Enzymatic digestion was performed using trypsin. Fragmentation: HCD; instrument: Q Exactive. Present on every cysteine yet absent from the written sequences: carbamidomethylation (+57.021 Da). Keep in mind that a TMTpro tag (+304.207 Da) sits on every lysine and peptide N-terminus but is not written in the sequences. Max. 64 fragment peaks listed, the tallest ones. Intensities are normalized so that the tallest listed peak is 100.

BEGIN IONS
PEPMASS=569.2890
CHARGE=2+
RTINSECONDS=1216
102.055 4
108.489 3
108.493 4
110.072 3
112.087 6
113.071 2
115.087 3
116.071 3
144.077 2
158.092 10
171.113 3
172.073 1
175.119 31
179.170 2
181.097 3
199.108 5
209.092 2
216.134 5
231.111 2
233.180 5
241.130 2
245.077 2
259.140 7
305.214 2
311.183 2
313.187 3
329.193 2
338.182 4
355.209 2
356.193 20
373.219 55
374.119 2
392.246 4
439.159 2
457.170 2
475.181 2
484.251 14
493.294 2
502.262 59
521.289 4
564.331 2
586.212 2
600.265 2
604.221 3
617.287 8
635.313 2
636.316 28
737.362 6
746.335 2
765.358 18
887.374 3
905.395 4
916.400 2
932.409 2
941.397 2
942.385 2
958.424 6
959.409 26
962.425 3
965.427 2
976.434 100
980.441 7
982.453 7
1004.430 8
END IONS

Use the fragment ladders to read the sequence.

Precursor (2+) at m/z 569.2890: neutral mass 1136.563 Da.

Reading the y ions from the C-terminus, with water plus a proton (19.018) as the start:
y1 175.119: +156.101 = R
y3 373.219: +198.100 = a gap (could be P + T, in either order)
y4 502.262: +129.043 = E
y5 617.287: +115.025 = D
y6 746.335: +129.048 = E
How far from the last y ion to MH+? 391.24 = S with the terminal +304.21

b ladder, starting at 1.007 for a proton, read from the N-terminus:
b1 392.246: +391.239 = S with the terminal +304.21
b2 521.289: +129.043 = E
b3 636.316: +115.027 = D
b4 765.358: +129.042 = E
From the end of the b ladder to the whole peptide (MH+, less water): 354.20 = a gap, not read here

Sequence with mass gaps: SEDE[198.100 Da]R.

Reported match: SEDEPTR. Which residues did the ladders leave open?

The gap of 198.100 is PT, calculated 198.100.
Total: 1136.563 Da calculated, 1136.563 Da from the precursor.

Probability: 99%
Explained peaks: imm(E) 102.06; imm(R-NH3) 112.09; y1-NH3 158.09; PT-CO internal 171.11; y1 175.12; PT-H2O internal 181.10; PT internal 199.11; ED internal 245.08; y2-NH3 259.14; intact tag 305.21; y3-H2O 355.21; y3-NH3 356.19; y3 373.22; EDE internal 374.12; b1 392.25; y4-H2O 484.25; a2 493.29; y4 502.26; b2 521.29; y5-NH3 600.27; y5 617.29; b3 636.32; a4 737.36; y6 746.34; b4 765.36